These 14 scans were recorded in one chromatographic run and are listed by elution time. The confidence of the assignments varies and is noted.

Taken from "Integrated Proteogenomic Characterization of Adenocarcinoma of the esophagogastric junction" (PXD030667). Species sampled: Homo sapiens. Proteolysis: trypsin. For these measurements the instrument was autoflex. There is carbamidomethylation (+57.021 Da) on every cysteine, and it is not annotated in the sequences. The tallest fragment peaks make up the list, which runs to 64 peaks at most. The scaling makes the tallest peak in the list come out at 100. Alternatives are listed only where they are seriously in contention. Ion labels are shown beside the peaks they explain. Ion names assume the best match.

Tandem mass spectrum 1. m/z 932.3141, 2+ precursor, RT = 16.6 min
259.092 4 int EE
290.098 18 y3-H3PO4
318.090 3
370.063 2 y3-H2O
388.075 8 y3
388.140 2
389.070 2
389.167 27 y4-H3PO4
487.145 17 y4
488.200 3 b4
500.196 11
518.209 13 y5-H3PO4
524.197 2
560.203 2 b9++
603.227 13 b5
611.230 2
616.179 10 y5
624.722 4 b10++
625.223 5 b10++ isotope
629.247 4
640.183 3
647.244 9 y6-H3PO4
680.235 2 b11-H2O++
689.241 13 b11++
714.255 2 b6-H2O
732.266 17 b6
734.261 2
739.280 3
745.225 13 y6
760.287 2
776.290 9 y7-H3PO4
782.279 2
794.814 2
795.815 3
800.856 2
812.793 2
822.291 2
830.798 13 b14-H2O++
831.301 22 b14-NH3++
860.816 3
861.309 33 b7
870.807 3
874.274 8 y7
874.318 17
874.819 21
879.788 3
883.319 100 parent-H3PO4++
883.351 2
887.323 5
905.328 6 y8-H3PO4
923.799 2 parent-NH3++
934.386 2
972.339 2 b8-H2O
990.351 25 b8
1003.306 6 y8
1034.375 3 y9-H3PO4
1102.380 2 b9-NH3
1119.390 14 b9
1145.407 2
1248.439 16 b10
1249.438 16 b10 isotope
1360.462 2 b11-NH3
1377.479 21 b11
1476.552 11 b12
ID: KDDEDEEEEEEVSDS[+79.9663] [90%]; alternatively KDDEDEEEEEEVS[+79.9663]DS [10%]
Formula: C68H103N16O43P; Calculated monoisotopic mass: 1862.6103 Da; From protein: Smad nuclear-interacting protein 1 (SNIP1, Q8TAD8); Organism: Homo sapiens; Neutral mass: 1862.614 Da; Order not fixed by the main ion series: K1-E4, S13-S15

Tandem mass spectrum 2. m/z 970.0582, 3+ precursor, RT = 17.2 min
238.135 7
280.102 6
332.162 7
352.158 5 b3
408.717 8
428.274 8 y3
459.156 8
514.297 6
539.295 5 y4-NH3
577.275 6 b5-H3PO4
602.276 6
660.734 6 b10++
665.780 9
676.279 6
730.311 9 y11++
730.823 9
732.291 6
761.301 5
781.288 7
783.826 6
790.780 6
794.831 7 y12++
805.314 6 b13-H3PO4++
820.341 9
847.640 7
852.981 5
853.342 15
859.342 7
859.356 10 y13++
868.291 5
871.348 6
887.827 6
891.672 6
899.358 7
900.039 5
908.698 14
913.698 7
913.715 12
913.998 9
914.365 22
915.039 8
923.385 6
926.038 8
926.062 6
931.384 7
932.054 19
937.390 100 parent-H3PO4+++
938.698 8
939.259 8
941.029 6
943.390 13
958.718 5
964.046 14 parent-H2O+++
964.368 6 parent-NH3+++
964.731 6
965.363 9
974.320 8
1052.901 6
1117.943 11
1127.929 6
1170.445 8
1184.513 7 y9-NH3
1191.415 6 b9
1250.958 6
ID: VHDRS[+79.9663]EEEEEEEEEEEEEQPRR [90%]
Formula: C111H171N34O56P; Calculated monoisotopic mass: 2907.1316 Da; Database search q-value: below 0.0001; From protein: DDB1- and CUL4-associated factor 8 (DCAF8, Q5TAQ9); Organism: Homo sapiens; Neutral mass: 2907.153 Da; Order not fixed by the main ion series: V1-D3, R4-E9, E12-Q19, P20-R22

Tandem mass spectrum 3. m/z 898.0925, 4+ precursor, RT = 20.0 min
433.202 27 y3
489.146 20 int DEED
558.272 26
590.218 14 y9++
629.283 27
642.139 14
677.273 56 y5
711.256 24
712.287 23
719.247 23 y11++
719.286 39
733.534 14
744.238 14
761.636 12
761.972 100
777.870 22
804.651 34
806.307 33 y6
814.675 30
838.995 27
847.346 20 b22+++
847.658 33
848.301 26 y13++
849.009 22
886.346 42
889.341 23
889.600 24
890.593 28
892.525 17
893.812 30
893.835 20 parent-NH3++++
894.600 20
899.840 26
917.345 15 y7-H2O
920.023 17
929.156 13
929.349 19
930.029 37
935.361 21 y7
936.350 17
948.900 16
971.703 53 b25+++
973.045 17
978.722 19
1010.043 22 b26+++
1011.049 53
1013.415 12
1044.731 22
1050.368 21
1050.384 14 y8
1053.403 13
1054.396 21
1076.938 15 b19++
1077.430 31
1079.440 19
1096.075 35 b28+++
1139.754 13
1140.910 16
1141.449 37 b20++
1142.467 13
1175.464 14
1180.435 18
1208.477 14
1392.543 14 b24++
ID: MHNLHGTKPPPS[+79.9663]EGSDEEEEEEDEEDEEER [30%]; alternatively MHNLHGT[+79.9663]KPPPSEGSDEEEEEEDEEDEEER [30%]; alternatively MHNLHGTKPPPSEGS[+79.9663]DEEEEEEDEEDEEER [30%]
From protein: Glutamate-rich WD repeat-containing protein 1 (GRWD1, Q9BQ67); Organism: Homo sapiens; Neutral mass: 3588.341 Da

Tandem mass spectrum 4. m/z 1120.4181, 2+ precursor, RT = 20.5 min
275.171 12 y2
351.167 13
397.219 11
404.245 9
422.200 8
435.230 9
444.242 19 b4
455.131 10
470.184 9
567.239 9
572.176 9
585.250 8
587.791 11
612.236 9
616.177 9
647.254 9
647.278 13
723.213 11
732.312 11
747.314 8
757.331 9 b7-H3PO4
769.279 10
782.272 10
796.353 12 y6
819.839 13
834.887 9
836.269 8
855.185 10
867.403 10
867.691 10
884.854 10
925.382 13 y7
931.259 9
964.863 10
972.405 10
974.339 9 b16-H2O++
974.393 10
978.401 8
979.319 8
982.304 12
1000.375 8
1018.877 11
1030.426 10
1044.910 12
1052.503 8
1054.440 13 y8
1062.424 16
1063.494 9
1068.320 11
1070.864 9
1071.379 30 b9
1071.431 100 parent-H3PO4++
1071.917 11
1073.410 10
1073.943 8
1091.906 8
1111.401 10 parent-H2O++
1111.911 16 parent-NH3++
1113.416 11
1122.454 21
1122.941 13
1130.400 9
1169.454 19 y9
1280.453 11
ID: KSLDS[+79.9663]DESEDEEDDYQQK [75%]; alternatively KSLDSDES[+79.9663]EDEEDDYQQK [15%]
From protein: 28 kDa heat- and acid-stable phosphoprotein (PDAP1, Q13442); Organism: Homo sapiens; Neutral mass: 2238.822 Da

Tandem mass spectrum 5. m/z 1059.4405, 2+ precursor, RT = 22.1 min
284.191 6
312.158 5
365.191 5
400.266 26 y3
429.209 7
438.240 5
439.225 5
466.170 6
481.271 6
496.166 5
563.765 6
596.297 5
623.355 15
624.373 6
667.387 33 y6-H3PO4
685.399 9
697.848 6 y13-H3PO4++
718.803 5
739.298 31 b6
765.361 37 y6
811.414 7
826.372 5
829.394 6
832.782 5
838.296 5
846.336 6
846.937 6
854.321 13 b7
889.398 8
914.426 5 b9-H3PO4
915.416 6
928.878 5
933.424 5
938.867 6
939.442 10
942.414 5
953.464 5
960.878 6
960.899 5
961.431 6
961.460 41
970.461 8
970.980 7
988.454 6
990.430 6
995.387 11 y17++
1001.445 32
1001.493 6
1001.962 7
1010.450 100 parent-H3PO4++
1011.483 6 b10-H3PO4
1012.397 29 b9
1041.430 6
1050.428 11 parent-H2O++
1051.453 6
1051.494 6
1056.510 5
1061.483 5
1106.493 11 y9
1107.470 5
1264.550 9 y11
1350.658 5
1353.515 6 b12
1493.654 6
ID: KNS[+79.9663]TDLDSAPEDPTS[+79.9663]PKR [50%]; alternatively KNST[+79.9663]DLDSAPEDPTS[+79.9663]PKR [45%]
From protein: Protein capicua homolog (CIC, Q96RK0); Organism: Homo sapiens; Neutral mass: 2116.866 Da

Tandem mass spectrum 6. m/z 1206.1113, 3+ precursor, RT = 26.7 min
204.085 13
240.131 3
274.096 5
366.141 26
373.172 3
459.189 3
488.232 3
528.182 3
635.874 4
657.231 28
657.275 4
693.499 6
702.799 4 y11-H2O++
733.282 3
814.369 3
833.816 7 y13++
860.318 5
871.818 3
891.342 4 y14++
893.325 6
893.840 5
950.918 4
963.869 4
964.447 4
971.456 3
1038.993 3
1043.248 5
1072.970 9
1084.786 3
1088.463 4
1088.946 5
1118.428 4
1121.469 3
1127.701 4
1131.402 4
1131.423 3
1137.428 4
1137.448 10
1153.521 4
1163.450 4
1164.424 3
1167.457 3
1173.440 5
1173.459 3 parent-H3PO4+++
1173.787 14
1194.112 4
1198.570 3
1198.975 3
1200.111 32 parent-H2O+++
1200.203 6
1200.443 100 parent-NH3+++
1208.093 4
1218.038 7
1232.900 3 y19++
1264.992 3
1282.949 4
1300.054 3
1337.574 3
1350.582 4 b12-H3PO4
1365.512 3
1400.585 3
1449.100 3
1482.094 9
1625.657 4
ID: EPEMPGPREES[+79.9663]EEEEDEDDEEEEEEEKEK [60%]
Neutral mass: 3615.312 Da

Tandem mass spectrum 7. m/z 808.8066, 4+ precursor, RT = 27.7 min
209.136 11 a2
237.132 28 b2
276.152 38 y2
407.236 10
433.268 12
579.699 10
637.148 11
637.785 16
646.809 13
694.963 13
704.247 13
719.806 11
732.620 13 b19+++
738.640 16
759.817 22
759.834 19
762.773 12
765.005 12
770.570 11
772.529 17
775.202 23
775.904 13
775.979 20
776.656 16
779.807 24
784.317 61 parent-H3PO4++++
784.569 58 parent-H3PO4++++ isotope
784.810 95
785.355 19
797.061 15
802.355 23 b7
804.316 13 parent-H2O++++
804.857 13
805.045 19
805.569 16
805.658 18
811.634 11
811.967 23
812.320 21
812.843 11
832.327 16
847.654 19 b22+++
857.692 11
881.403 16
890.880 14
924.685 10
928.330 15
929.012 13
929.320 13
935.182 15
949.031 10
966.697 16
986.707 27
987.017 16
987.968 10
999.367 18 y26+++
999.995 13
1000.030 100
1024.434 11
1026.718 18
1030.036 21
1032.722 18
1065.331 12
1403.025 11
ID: HVTLPSS[+79.9663]PRSNT[+79.9663]PMGDKDDDDDDDADEK [15%]; alternatively HVT[+79.9663]LPSSPRSNT[+79.9663]PMGDKDDDDDDDADEK [10%]; alternatively HVTLPS[+79.9663]SPRSNT[+79.9663]PMGDKDDDDDDDADEK [5%]; alternatively HVT[+79.9663]LPSS[+79.9663]PRSNTPMGDKDDDDDDDADEK [5%]
Neutral mass: 3231.197 Da

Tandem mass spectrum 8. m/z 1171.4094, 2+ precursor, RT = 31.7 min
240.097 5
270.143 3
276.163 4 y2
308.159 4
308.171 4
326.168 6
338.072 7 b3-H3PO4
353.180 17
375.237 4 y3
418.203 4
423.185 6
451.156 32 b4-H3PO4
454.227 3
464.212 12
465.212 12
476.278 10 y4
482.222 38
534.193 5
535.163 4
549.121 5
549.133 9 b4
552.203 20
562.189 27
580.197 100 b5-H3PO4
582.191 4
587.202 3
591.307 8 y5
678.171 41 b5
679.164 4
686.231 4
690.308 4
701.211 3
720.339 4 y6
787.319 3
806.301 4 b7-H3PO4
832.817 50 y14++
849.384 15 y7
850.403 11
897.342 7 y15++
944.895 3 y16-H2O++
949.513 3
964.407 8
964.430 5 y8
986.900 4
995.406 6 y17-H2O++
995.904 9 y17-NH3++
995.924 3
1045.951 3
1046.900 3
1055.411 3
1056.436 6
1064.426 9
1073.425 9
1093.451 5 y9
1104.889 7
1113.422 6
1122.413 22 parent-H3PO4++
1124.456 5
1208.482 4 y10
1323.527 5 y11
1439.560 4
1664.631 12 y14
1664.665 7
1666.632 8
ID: S[+79.9663]S[+79.9663]TLEPEDDDEDEEDTVTR [55%]; alternatively S[+79.9663]ST[+79.9663]LEPEDDDEDEEDTVTR [30%]; alternatively SS[+79.9663]T[+79.9663]LEPEDDDEDEEDTVTR [15%]
From protein: Protein eva-1 homolog B (EVA1B, Q9NVM1); Organism: Homo sapiens; Neutral mass: 2340.804 Da

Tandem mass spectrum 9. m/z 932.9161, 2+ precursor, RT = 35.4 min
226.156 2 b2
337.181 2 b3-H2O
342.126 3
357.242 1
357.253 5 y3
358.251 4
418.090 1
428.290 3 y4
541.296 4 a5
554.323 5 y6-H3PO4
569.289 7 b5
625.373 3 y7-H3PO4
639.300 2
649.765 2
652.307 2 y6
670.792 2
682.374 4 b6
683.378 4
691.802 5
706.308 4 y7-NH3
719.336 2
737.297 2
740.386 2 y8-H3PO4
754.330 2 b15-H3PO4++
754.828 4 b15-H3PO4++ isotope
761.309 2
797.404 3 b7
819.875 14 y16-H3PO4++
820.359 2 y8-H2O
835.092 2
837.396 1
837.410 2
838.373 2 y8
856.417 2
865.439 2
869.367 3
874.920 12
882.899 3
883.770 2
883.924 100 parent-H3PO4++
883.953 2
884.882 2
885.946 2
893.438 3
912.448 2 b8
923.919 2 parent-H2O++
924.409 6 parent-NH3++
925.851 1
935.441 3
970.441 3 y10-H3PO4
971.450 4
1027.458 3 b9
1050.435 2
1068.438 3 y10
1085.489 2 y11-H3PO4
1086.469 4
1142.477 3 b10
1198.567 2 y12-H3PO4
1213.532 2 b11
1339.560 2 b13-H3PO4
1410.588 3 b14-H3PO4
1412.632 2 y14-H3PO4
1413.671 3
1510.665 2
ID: KPEDVLDDDDAGS[+79.9663]APLK [99%]
Formula: C75H122N19O34P; Calculated monoisotopic mass: 1863.8139 Da; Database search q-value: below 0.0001; From protein: Basigin (BSG, P35613); Organism: Homo sapiens; Neutral mass: 1863.818 Da; Order not fixed by the main ion series: K1-P2, E3-V5, G12-S13, P15-K17

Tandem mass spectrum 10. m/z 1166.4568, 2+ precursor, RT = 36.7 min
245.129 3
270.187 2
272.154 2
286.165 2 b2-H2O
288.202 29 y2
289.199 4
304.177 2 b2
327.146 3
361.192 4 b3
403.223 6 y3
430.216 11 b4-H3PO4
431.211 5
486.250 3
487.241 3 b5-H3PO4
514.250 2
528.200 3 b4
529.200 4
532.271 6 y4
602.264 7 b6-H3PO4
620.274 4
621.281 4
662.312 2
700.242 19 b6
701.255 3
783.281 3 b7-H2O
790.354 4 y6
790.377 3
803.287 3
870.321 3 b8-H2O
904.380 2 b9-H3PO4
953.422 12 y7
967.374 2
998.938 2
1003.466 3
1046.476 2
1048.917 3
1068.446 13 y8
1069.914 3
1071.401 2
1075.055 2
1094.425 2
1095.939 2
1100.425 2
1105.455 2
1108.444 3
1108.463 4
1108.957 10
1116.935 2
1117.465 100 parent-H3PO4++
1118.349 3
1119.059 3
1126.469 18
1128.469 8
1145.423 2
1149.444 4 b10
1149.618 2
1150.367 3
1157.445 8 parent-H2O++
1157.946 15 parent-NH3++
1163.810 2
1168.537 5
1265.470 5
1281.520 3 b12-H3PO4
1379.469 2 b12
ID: FRGS[+79.9663]GDTSNFDDYEEEDIR [99%]
Formula: C94H135N26O42P; Calculated monoisotopic mass: 2330.8965 Da; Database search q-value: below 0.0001; From protein: cAMP-dependent protein kinase catalytic subunit beta (PRKACB, P22694); Organism: Homo sapiens; Neutral mass: 2330.899 Da; Order not fixed by the main ion series: F1-R2, G5-D6, T7-F10, I18-R19

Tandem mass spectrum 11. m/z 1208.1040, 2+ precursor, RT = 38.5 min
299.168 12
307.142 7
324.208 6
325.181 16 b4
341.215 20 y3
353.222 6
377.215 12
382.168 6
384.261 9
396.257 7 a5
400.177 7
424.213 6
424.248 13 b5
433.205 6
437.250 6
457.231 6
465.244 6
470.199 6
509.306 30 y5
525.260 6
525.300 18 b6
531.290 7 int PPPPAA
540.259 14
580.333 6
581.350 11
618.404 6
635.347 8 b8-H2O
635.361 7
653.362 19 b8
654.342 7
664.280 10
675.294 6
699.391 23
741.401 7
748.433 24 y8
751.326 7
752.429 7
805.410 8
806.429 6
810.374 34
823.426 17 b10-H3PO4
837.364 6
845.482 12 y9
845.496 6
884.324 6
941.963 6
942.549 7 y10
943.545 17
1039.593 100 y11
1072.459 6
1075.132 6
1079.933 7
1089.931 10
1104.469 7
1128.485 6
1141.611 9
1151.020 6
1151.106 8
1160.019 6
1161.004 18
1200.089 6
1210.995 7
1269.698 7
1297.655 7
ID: GPVAVTGAST[+79.9663]PEGTAPPPPAAPAPPK [55%]; alternatively GPVAVTGAS[+79.9663]TPEGTAPPPPAAPAPPK [20%]; alternatively GPVAVTGASTPEGT[+79.9663]APPPPAAPAPPK [10%]
From protein: Nonsense-mediated mRNA decay factor SMG9 (SMG9, Q9H0W8); Organism: Homo sapiens; Neutral mass: 2414.193 Da

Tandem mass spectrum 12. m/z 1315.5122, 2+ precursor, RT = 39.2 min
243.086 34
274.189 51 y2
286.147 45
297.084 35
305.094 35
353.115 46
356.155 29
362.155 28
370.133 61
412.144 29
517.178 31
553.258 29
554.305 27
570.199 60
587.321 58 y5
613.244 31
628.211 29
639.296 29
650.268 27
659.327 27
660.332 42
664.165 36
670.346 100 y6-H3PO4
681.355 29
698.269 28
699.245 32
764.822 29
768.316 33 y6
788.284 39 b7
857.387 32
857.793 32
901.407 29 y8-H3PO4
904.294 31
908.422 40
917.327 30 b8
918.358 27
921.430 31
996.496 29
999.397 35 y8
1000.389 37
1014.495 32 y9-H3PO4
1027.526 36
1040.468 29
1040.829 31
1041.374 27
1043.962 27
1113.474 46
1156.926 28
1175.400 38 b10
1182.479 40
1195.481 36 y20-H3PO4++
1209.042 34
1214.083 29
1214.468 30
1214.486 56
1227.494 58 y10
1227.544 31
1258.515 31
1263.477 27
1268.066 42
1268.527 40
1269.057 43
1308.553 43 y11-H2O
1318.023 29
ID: AAEEEEEEEEEVDLACT[+79.9663]PTDVR [50%]; alternatively AAEEEEEEEEEVDLACTPT[+79.9663]DVR [40%]
From protein: G1/S-specific cyclin-D1 (CCND1, P24385); Organism: Homo sapiens; Neutral mass: 2629.010 Da

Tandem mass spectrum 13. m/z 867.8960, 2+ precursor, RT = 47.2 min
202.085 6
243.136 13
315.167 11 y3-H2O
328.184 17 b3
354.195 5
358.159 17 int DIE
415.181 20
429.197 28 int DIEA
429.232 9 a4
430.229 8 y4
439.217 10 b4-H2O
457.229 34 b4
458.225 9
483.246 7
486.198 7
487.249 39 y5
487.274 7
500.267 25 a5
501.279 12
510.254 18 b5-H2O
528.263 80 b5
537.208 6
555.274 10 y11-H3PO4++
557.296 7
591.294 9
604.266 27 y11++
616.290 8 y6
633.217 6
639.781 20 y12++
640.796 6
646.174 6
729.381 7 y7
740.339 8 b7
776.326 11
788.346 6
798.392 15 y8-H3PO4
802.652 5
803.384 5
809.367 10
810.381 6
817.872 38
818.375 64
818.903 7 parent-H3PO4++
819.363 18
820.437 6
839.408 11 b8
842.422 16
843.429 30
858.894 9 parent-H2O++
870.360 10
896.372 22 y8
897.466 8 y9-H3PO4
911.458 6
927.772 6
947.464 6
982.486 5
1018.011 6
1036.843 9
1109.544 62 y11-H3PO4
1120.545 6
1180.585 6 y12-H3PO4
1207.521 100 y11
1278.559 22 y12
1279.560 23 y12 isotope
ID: VDIEAPDVS[+79.9663]LEGPEGK [99%]
Formula: C71H116N17O31P; Calculated monoisotopic mass: 1733.7761 Da; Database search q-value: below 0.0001; From protein: Neuroblast differentiation-associated protein AHNAK (AHNAK, Q09666); Organism: Homo sapiens; Neutral mass: 1733.777 Da; Order not fixed by the main ion series: V1-I3, P6-D7, P13-K16

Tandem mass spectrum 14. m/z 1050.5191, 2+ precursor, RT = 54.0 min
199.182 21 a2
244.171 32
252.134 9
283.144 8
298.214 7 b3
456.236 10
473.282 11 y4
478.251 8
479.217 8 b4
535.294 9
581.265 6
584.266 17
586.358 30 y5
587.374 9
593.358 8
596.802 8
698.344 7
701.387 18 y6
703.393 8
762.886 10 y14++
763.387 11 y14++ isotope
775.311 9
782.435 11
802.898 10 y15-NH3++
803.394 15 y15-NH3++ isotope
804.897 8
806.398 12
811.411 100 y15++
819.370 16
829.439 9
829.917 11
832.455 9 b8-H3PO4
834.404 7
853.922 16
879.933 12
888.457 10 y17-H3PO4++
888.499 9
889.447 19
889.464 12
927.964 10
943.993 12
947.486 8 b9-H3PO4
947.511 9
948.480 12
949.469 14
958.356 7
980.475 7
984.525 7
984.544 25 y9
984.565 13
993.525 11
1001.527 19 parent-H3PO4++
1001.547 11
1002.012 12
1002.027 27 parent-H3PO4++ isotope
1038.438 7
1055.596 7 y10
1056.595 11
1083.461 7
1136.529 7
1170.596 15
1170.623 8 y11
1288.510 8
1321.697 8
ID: ILAT[+79.9663]PPQEDAPSVDIANIR [99%]
Formula: C88H147N24O33P; Calculated monoisotopic mass: 2099.0300 Da; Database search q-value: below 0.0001; From protein: Transketolase (TKT, P29401); Organism: Homo sapiens; Neutral mass: 2099.024 Da; Order not fixed by the main ion series: I1-A3, P6-E8, P11-V13, A16-R19